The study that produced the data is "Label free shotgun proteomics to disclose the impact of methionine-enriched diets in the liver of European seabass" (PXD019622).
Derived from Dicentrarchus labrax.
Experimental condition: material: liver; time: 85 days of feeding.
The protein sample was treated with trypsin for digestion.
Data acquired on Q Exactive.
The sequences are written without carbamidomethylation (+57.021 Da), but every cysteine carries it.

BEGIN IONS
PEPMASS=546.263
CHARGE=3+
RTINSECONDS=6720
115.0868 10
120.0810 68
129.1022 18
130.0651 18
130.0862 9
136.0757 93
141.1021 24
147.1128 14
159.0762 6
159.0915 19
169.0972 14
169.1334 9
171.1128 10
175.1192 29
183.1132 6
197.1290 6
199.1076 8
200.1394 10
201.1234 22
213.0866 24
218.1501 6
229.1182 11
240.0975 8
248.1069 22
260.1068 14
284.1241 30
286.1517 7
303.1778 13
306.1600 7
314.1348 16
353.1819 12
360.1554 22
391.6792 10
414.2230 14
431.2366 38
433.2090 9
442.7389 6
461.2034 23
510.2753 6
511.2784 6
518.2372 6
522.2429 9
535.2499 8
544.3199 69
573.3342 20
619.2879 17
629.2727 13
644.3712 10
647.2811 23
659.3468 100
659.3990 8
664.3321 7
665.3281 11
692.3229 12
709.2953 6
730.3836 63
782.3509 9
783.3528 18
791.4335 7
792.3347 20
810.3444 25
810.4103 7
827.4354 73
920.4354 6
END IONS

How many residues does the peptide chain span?
The peptide has 13 residues.

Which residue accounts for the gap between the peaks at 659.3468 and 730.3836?
They sit 71.0368 apart, and that matches alanine (A) (residue mass 71.0371).

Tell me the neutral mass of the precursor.
By the relation M = (m/z − 1.00728) × 3, M is 1635.767 Da.

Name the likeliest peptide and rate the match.
TPDFWYPADLQQR
Probability: 0.99

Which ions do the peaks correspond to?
[(120.0810, "imm. F"), (136.0757, "imm. Y"), (141.1021, "PA-CO internal"), (159.0915, "imm. W"), (169.0972, "PA internal"), (171.1128, "a2+"), (175.1192, "y1+"), (199.1076, "b2+"), (201.1234, "DL-CO internal"), (213.0866, "PD internal"), (229.1182, "DL internal"), (284.1241, "PAD internal"), (286.1517, "y2-NH3+"), (303.1778, "y2+"), (314.1348, "b3+"), (360.1554, "PDF internal"), (414.2230, "y7++"), (431.2366, "y3+"), (433.2090, "a4+"), (461.2034, "b4+"), (518.2372, "WYPA internal"), (544.3199, "y4+"), (619.2879, "a5+"), (629.2727, "b5-H2O+"), (647.2811, "b5+"), (659.3468, "y5+"), (709.2953, "PDFWY internal"), (730.3836, "y6+"), (782.3509, "a6+"), (792.3347, "b6-H2O+"), (810.3444, "b6+"), (810.4103, "y7-NH3+"), (827.4354, "y7+")]

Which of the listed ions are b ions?
b2, b3, b4, b5 and b6.

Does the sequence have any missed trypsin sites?
No, none.

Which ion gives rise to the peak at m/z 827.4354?
The peak at m/z 827.4354 is y7+: the last 7 residues (PADLQQR), charge 1+.

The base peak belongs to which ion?
That's y5+ at m/z 659.3468, in other words the last 5 residues (DLQQR), charge 1+.